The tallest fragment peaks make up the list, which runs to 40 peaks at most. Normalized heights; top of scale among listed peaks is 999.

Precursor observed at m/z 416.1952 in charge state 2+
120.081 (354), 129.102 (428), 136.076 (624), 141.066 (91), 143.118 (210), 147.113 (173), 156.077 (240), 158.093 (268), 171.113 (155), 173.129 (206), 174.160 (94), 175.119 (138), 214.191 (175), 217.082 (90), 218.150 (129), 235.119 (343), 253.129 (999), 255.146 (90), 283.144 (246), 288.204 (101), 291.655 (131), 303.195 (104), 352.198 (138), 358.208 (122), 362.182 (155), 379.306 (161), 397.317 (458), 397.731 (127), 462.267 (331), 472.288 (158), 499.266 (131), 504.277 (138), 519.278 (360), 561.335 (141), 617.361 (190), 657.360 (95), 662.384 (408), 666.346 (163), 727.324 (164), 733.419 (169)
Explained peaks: 156.077 -> y1 | 253.129 -> y2 | 352.198 -> y3 | 499.266 -> y4 | 235.119 -> y2-H2O | 158.093 -> a2 | 120.081 -> immonium F
Peptide call: NAM[+15.9949]FVPH
Estimated probability: 99%
Elemental formula: C37H54N10O10S
Monoisotopic mass: 830.3745 Da
Share of listed intensity explained: 27%

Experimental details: Proteolysis was carried out with trypsin. These spectra were measured on Q Exactive HF.